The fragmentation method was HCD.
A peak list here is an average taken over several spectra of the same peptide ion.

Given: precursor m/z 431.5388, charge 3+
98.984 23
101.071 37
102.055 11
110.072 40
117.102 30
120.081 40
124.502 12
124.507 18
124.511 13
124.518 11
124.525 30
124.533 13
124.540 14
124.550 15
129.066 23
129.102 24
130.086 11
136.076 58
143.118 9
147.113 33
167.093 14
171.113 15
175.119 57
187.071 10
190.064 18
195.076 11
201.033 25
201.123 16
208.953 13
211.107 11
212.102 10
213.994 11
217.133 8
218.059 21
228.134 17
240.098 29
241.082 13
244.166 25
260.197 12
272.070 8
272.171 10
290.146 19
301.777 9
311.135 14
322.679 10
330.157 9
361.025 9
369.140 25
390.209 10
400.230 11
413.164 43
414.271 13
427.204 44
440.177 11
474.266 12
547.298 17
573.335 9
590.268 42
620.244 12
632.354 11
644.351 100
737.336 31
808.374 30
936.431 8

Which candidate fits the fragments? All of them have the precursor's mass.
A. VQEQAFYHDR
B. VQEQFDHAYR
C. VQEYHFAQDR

Candidate A: VQEQAFYHDR.

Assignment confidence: very strong, 99%
Marked peaks: [(101.071, "imm. Q"), (102.055, "imm. E"), (110.072, "imm. H"), (120.081, "imm. F"), (136.076, "imm. Y"), (175.119, "y_1"), (211.107, "b_2-NH3"), (228.134, "b_2"), (290.146, "y_2"), (427.204, "y_3"), (590.268, "y_4"), (737.336, "y_5"), (808.374, "y_6"), (936.431, "y_7")]